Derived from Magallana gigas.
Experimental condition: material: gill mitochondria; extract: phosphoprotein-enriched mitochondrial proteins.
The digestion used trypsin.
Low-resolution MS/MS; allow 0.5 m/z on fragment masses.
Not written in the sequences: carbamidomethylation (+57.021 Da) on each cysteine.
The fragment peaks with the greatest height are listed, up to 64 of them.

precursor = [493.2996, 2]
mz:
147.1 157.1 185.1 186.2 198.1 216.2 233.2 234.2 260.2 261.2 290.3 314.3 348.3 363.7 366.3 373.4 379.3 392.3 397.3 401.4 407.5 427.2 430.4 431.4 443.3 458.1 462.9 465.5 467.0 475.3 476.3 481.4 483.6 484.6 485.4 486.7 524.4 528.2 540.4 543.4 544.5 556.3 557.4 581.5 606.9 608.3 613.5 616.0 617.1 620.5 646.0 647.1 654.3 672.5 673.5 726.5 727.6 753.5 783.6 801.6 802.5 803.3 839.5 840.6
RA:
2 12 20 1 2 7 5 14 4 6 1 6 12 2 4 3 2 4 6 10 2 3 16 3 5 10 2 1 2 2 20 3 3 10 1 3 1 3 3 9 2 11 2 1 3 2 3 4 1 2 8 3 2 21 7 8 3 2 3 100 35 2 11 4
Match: ALEEIGLIK (50%) or ALEELGLIK (50%)
These differ only by I and L, which have the same mass.
Observed mass: 984.585 Da
Ions assigned under the best match:
147.1  y1
157.1  a2
185.1  b2
260.2  y2
314.3  b3
373.4  y3
401.4  y7++
430.4  y4
431.4  y4 13C
443.3  b4
458.1  y8++
484.6  p-H2O++
543.4  y5
544.5  y5 13C
556.3  b5
557.4  b5 13C
613.5  b6
672.5  y6
673.5  y6 13C
726.5  b7
727.6  b7 13C
801.6  y7
802.5  y7 13C
839.5  b8
840.6  b8 13C